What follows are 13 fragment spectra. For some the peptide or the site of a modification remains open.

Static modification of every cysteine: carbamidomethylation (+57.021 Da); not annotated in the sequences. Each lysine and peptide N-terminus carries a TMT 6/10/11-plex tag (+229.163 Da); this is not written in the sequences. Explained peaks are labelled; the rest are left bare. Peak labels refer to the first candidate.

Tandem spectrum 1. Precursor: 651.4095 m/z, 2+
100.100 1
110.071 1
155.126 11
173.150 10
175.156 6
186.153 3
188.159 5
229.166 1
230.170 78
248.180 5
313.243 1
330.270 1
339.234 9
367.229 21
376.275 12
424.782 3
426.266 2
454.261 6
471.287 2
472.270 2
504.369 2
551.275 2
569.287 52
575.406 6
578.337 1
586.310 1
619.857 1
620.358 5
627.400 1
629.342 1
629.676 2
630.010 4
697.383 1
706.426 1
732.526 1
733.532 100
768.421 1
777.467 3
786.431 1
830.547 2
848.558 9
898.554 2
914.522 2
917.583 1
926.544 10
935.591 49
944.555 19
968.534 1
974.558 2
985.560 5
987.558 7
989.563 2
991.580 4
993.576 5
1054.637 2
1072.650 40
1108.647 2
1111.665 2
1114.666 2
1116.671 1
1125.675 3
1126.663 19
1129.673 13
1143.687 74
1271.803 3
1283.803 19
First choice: none found

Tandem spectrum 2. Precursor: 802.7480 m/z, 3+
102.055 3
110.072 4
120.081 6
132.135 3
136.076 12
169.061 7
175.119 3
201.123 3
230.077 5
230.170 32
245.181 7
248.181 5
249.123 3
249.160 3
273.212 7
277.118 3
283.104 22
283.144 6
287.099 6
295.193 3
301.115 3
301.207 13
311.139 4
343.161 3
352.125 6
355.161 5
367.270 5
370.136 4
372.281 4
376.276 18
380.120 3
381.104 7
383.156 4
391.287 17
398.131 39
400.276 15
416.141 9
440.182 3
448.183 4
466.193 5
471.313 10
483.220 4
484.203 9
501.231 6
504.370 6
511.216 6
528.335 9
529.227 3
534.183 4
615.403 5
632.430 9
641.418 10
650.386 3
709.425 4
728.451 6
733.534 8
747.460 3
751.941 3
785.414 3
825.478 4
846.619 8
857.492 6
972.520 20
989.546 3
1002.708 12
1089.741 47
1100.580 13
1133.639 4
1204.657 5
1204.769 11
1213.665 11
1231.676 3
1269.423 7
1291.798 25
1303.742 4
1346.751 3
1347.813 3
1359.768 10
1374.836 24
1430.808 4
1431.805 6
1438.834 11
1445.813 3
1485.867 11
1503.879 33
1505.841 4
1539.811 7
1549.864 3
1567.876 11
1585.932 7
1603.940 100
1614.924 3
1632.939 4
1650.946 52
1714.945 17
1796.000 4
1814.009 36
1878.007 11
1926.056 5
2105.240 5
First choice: unassigned

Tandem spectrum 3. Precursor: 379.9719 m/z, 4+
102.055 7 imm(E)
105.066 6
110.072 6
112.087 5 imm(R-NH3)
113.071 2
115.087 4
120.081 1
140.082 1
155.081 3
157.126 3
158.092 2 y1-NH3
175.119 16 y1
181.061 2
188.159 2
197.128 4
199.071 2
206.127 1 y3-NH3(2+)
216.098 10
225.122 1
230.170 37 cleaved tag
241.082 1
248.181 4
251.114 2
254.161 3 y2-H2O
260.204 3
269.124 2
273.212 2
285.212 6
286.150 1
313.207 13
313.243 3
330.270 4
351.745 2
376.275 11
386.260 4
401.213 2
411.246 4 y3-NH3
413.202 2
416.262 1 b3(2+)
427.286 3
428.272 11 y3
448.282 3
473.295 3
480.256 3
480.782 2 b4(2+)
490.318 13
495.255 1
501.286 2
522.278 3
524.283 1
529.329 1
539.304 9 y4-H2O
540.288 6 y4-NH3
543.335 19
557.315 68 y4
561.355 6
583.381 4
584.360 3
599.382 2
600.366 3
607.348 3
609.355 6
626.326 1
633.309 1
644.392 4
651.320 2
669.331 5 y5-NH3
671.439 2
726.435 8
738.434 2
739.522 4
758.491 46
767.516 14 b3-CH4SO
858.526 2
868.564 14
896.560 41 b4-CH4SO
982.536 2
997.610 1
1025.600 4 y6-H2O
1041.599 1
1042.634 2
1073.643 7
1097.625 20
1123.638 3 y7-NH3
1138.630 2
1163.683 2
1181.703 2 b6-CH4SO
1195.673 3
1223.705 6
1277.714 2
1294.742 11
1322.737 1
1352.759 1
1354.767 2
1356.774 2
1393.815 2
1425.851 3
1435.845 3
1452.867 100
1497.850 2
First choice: M[+15.9949]PKEERPR, 0.65; or other, 0.35

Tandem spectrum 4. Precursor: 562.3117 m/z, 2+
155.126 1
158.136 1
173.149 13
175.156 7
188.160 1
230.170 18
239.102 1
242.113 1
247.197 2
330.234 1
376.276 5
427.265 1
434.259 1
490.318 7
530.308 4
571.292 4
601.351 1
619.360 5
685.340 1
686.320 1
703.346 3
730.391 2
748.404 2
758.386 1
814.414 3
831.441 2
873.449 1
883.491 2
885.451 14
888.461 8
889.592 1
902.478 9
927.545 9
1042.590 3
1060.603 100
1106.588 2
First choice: unknown

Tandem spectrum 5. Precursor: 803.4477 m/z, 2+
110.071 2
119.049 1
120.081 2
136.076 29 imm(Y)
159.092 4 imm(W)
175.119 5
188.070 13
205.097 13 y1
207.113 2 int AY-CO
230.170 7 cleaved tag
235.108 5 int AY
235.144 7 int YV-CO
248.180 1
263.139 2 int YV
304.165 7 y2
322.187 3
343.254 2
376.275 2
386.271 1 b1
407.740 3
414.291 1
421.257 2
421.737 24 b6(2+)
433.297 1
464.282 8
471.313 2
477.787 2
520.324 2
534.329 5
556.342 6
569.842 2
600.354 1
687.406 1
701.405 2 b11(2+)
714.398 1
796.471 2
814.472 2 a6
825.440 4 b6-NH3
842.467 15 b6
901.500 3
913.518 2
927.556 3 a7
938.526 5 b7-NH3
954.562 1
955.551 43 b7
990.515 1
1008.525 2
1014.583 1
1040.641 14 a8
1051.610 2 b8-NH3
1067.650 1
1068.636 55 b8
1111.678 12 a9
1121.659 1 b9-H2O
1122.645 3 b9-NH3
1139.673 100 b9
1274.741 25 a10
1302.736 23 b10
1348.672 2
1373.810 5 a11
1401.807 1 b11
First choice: RNVGGEIIAYVW, 0.90

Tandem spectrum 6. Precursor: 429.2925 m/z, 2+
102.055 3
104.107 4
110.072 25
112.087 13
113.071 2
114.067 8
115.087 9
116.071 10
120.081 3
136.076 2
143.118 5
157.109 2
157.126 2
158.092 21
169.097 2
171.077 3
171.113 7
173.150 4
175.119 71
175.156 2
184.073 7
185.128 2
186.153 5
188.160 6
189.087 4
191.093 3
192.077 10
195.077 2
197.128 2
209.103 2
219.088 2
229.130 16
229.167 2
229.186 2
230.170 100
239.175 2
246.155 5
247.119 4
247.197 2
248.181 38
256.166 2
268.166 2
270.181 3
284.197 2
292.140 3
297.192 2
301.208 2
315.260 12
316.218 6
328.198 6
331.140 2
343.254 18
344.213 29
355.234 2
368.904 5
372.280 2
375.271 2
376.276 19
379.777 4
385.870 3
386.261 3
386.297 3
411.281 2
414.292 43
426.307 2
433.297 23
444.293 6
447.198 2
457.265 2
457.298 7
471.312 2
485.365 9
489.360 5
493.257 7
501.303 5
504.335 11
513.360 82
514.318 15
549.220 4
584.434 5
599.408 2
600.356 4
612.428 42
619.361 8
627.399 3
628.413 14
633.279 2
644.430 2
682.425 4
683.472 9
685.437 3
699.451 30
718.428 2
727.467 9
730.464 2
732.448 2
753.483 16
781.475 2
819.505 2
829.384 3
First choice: unidentified

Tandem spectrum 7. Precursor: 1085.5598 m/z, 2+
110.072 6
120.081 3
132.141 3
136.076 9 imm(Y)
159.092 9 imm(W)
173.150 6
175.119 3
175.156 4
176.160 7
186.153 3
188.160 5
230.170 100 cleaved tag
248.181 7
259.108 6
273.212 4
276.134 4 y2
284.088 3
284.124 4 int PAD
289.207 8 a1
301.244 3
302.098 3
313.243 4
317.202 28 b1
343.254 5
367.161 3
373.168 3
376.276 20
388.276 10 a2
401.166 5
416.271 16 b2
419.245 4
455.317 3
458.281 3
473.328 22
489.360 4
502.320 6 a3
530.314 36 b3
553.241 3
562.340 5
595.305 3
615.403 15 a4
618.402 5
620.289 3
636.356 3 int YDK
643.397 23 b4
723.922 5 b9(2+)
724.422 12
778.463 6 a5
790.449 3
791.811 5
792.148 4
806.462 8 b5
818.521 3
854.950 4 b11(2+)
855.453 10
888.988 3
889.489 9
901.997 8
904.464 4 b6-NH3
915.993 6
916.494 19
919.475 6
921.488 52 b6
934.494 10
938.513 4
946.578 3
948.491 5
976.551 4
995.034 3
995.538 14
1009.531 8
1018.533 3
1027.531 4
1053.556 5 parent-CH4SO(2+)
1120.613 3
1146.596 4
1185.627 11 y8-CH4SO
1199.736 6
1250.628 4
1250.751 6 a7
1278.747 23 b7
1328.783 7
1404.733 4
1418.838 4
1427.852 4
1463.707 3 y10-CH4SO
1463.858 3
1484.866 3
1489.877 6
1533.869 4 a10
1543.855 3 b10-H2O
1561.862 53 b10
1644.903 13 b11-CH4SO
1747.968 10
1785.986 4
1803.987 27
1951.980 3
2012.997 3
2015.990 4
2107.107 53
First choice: SVNIYDKPADM[+15.9949]WWA, 0.95

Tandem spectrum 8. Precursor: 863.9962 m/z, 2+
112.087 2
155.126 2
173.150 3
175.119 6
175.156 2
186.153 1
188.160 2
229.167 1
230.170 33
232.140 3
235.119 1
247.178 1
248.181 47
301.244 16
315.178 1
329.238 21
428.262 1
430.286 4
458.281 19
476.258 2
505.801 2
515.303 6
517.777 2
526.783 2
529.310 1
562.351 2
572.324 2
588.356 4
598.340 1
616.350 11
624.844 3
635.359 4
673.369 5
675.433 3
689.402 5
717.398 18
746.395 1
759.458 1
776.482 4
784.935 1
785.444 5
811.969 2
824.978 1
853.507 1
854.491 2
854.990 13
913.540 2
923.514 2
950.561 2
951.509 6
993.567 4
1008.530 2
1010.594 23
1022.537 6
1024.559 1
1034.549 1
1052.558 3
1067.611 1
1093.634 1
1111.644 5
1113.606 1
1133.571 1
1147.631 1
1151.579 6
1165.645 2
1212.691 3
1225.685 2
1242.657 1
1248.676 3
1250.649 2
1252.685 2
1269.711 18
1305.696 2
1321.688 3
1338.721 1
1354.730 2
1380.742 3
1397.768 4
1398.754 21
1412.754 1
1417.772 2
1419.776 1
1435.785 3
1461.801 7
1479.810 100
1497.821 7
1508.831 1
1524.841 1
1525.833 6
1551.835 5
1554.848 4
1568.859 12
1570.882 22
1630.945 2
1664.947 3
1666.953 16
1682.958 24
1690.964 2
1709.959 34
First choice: unassigned

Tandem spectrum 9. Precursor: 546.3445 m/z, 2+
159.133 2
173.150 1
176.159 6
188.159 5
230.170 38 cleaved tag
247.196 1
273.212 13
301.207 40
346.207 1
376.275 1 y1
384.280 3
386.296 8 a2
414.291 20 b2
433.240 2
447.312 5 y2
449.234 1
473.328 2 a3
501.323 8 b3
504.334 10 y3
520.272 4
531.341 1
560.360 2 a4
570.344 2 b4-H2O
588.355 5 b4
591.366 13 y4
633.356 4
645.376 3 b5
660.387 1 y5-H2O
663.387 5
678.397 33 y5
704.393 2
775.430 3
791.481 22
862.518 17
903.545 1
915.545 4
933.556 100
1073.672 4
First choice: LASSGAK, 0.45; or other, 0.55

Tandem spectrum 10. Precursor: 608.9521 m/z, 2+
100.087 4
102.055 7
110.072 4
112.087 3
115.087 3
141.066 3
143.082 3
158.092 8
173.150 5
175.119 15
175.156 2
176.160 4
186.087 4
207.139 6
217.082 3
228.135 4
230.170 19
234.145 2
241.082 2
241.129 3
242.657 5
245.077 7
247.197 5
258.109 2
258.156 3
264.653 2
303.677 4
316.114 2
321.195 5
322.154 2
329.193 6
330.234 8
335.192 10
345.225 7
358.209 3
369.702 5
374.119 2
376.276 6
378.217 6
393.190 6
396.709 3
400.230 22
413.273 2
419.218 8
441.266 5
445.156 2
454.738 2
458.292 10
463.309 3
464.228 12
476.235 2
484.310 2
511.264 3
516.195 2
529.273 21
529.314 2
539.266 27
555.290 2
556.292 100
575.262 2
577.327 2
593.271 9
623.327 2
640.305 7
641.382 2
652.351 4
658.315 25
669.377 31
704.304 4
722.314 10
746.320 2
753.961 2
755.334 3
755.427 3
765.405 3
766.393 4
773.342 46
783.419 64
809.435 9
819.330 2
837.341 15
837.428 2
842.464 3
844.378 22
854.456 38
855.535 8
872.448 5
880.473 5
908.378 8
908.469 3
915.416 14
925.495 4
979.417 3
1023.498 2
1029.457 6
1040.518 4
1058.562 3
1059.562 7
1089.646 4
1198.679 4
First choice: no peptide assigned

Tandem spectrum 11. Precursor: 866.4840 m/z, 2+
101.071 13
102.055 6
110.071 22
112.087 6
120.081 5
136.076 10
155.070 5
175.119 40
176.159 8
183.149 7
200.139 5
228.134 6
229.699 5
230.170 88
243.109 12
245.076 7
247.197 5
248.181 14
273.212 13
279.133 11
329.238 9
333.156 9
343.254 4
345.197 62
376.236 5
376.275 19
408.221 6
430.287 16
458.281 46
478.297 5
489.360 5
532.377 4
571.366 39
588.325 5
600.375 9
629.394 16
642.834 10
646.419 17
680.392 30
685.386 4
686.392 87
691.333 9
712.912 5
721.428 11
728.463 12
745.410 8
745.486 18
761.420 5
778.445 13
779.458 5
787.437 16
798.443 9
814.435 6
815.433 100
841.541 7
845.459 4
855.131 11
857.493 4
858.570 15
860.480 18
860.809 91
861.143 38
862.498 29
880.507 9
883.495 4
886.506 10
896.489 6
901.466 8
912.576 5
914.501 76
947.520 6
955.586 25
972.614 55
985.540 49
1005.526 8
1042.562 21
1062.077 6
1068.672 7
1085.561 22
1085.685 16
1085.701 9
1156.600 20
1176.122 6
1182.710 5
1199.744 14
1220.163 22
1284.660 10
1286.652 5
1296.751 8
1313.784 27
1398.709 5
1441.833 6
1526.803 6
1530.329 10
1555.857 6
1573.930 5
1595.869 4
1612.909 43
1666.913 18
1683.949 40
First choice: unknown

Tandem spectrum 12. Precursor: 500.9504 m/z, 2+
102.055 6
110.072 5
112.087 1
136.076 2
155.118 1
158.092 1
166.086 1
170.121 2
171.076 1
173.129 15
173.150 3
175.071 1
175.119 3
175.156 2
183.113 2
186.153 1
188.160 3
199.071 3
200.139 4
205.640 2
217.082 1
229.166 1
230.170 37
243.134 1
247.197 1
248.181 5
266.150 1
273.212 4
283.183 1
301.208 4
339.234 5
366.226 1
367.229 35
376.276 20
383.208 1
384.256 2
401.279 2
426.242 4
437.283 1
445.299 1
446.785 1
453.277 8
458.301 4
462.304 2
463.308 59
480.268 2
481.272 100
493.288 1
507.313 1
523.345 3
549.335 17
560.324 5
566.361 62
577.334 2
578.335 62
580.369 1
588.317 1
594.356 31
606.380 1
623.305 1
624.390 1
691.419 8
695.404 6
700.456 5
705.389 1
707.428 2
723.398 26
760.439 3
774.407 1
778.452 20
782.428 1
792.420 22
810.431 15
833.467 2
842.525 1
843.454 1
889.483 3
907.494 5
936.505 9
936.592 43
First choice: unidentified

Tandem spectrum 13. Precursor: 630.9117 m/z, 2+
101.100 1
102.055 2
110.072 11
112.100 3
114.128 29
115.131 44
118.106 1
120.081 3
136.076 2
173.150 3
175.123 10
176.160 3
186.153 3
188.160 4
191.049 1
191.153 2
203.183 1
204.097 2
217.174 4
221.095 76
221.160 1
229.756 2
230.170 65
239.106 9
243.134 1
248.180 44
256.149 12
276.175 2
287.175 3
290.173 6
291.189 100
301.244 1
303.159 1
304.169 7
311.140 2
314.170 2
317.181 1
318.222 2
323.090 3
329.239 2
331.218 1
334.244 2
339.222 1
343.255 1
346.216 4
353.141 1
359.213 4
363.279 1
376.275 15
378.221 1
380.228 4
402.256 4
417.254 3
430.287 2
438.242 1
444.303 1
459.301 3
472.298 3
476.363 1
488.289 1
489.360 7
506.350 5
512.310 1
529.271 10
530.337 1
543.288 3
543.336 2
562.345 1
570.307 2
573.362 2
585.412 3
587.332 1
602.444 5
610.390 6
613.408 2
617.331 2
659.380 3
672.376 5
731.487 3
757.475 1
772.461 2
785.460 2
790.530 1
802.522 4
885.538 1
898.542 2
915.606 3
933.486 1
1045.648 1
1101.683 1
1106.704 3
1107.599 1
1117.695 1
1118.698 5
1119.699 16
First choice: no reliable match

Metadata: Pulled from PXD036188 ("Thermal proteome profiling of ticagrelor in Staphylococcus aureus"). The origin of the sample is Staphylococcus aureus. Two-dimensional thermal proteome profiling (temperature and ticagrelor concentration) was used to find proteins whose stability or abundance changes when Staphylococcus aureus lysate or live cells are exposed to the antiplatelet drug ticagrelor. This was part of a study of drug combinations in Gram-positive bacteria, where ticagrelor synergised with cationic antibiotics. Enzymatic digestion was performed using trypsin. Note that the instrument was Q Exactive.